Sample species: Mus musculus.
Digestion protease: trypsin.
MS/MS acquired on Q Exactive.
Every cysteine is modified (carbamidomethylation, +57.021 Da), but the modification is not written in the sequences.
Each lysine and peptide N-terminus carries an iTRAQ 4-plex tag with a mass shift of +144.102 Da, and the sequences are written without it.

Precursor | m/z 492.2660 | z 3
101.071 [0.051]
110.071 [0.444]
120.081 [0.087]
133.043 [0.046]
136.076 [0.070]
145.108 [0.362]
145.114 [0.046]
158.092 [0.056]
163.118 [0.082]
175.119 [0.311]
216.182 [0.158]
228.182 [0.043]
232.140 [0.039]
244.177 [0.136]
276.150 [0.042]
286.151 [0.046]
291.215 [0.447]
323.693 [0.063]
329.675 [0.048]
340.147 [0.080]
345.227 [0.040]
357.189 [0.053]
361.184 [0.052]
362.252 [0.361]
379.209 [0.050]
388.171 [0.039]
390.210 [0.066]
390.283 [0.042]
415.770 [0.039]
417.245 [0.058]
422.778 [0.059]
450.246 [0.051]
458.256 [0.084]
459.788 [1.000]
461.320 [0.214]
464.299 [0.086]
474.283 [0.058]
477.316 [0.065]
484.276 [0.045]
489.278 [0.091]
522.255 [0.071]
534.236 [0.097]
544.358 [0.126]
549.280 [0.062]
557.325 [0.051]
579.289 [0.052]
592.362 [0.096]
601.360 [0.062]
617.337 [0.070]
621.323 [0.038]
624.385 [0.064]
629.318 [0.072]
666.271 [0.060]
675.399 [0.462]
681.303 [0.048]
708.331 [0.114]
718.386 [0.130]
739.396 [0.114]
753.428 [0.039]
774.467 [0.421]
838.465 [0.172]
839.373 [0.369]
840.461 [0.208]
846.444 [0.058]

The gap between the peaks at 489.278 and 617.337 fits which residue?
Measured gap 128.059 versus residue mass 128.059: a match to glutamine (Q).

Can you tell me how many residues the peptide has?
Length: 11 residues.

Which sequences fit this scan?
LSFHQTQVSQR [99%]

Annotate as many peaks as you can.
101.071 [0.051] immonium Q
110.071 [0.444] immonium H
120.081 [0.087] immonium F
133.043 [0.046] none
136.076 [0.070] none
145.108 [0.362] cleaved tag
145.114 [0.046] none
158.092 [0.056] y1-NH3
163.118 [0.082] none
175.119 [0.311] y1
216.182 [0.158] none
228.182 [0.043] none
232.140 [0.039] none
244.177 [0.136] none
276.150 [0.042] none
286.151 [0.046] y2-NH3
291.215 [0.447] none
323.693 [0.063] none
329.675 [0.048] none
340.147 [0.080] none
345.227 [0.040] b2
357.189 [0.053] none
361.184 [0.052] none
362.252 [0.361] none
379.209 [0.050] b5^2
388.171 [0.039] none
390.210 [0.066] y3
390.283 [0.042] none
415.770 [0.039] none
417.245 [0.058] none
422.778 [0.059] none
450.246 [0.051] none
458.256 [0.084] none
459.788 [1.000] none
461.320 [0.214] none
464.299 [0.086] a3
474.283 [0.058] b3-H2O
477.316 [0.065] none
484.276 [0.045] none
489.278 [0.091] y4
522.255 [0.071] none
534.236 [0.097] none
544.358 [0.126] none
549.280 [0.062] none
557.325 [0.051] none
579.289 [0.052] none
592.362 [0.096] none
601.360 [0.062] none
617.337 [0.070] y5
621.323 [0.038] none
624.385 [0.064] none
629.318 [0.072] none
666.271 [0.060] none
675.399 [0.462] none
681.303 [0.048] none
708.331 [0.114] none
718.386 [0.130] y6
739.396 [0.114] b5-H2O
753.428 [0.039] none
774.467 [0.421] none
838.465 [0.172] none
839.373 [0.369] none
840.461 [0.208] none
846.444 [0.058] y7